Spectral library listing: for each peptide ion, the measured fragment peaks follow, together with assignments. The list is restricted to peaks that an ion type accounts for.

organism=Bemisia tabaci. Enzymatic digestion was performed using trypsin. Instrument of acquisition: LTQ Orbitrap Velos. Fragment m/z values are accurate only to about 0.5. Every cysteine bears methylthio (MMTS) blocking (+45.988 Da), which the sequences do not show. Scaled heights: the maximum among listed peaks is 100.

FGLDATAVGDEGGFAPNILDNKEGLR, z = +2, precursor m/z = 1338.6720
-----
716.39:72 [y6],
717.39:16 [y6+i],
831.36:16 [y7],
944.41:32 [y8],
947.41:12 [b10],
1036.55:10 [y20²⁺],
1057.46:14 [y9],
1087.38:26 [y21²⁺],
1113.53:12 [y22-H2O²⁺],
1122.60:63 [y22²⁺],
1268.51:100 [y11],
1269.47:64 [y11+i],
1321.59:17 [y12-H2O],
1408.43:18 [b15],
1409.51:11 [b15+i],
1543.65:11 [y14],
1600.79:36 [y15],
1601.68:31 [y15+i],
1729.66:78 [y16],
1730.68:45 [y16+i],
1844.78:13 [y17],
1845.70:19 [b19],
1901.72:64 [y18],
1902.72:50 [y18+i],
1960.73:29 [b20],
1961.72:17 [b20+i]
-----
Reliability: firm

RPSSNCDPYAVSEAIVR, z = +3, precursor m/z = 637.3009
-----
274.36:8 [y2],
387.51:16 [y7²⁺ or y3],
403.83:5 [b7²⁺],
452.40:10 [b8²⁺],
458.43:20 [y4],
533.67:18 [b9²⁺],
552.74:16 [y10²⁺],
569.29:82 [b10²⁺],
587.32:25 [y5],
588.32:9 [y5+i],
618.86:100 [b11²⁺],
662.37:27 [b12²⁺],
674.35:58 [y6],
675.34:10 [y6+i],
717.75:11 [b13-H2O²⁺],
726.97:18 [b13²⁺],
762.26:22 [b14²⁺],
773.41:36 [y7],
774.39:8 [y7+i],
785.58:6 [y14²⁺],
806.18:12 [b7],
819.00:62 [b15²⁺],
844.42:17 [y8],
868.47:46 [b16²⁺],
1137.27:13 [b10],
1138.40:5 [b10+i]
-----
Reliability: firm